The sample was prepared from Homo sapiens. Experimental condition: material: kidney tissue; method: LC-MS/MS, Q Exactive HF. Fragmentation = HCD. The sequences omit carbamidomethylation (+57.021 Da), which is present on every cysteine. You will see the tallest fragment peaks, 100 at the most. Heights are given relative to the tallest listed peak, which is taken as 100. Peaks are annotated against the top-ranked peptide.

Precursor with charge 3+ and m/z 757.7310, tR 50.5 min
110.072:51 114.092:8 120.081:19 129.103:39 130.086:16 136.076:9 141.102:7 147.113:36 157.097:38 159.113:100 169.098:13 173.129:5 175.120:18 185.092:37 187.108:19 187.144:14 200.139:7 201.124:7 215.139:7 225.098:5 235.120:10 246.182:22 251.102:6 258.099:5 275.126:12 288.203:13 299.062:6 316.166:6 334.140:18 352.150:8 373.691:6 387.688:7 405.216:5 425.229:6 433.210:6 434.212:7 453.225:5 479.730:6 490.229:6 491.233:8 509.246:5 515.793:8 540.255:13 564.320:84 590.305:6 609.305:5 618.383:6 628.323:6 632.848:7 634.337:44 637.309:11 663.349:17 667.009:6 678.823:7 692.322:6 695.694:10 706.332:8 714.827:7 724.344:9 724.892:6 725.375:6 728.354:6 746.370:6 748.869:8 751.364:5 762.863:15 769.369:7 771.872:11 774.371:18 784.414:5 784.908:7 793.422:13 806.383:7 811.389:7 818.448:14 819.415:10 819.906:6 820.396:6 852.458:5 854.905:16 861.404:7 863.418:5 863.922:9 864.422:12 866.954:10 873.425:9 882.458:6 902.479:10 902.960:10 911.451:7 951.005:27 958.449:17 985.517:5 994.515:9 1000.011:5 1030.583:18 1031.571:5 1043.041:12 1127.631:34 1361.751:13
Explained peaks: immonium H = 110.072; immonium F = 120.081; y1-H2O = 129.103; y1-NH3 = 130.086; y1 = 147.113; internal PS-CO = 157.097; a2 = 159.113; b2-H2O = 169.098; internal VT-CO = 173.129; internal PS = 185.092; b2 = 187.108; internal VT = 201.124; y4-NH3++ = 215.139; internal HS = 225.098; internal PH = 235.120; y2 = 246.182; internal PAF = 316.166; internal PAFH = 453.225; y10++ = 515.793; internal PAFHS = 540.255; y11++ = 564.320; y6 = 618.383; y12++ = 632.848; internal PSPAFH = 637.309; y19+++ = 663.349; y20+++ = 695.694; y14++ = 724.892; y15-H2O++ = 784.414; y15-NH3++ = 784.908; y15++ = 793.422; y16++ = 866.954; y17++ = 902.479; y18++ = 951.005; y19-H2O++ = 985.517; y19++ = 994.515; y10 = 1030.583; y20++ = 1043.041; y11 = 1127.631; y13 = 1361.751
Leading candidate: SVPSPAFHSPHPPSEVTASIVK (secure)
Modified residues: none; Matched intensity: 58%; Bonds covered: 14 of 21; Protein: E3 ubiquitin-protein ligase makorin-2 (MKRN2, Q9H000); Species: Homo sapiens; Neutral mass: 2270.171 Da; Order not shown by the fragments: S1-V2, P13-V16, T17-I20